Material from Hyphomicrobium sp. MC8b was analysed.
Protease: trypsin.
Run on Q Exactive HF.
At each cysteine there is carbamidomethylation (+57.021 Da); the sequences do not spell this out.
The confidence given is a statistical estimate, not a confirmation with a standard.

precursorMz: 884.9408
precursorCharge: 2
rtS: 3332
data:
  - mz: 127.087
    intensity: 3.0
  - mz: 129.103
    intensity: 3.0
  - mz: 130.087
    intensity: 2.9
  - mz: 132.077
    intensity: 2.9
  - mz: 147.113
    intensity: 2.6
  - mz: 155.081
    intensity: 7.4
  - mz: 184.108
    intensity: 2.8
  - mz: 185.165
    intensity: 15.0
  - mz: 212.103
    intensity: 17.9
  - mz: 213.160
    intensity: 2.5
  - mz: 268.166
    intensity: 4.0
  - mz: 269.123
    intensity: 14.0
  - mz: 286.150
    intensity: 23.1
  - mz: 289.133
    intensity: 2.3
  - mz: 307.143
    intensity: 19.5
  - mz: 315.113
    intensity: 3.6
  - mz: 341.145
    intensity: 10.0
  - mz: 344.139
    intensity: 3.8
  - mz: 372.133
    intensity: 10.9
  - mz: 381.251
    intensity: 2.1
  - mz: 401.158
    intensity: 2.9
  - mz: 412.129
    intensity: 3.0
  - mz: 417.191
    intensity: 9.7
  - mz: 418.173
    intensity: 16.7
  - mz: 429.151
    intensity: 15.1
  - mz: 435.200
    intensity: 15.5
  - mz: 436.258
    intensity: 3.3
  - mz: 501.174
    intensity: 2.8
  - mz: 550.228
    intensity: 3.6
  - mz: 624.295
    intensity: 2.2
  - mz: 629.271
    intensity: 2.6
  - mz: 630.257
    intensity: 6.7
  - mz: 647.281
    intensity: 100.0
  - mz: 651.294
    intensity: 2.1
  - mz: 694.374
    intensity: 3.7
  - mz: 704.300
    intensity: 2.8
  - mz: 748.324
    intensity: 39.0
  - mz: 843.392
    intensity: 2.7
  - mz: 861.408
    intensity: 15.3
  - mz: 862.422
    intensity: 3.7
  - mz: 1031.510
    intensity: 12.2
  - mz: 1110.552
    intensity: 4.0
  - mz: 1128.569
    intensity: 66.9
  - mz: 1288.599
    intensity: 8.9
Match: LVGPNCPGLLTPDQCK
Confidence: toss-up
Close rivals: LVGPNCPGILTPDQCK (toss-up)
Mass alone cannot separate the I and L versions.
Peak labels, assuming the first: int GP-CO = 127.087, y1-H2O = 129.103, y1-NH3 = 130.087, y1 = 147.113, int GP = 155.081, int PN-CO = 184.108, a2 = 185.165, int PN = 212.103, b2 = 213.160, int PGL = 268.166, int GPN = 269.123, y2-H2O = 289.133, y2 = 307.143, int CPG = 315.113, int PDQ = 341.145, int PNC = 372.133, int PGLL = 381.251, y3-H2O = 417.191, y3-NH3 = 418.173, int GPNC = 429.151, y3 = 435.200, int PDQC = 501.174, y4 = 550.228, y5-H2O = 629.271, y5-NH3 = 630.257, y5 = 647.281, y6 = 748.324, y7-H2O = 843.392, y7 = 861.408, y9 = 1031.510, y10-H2O = 1110.552, y10 = 1128.569, y11 = 1288.599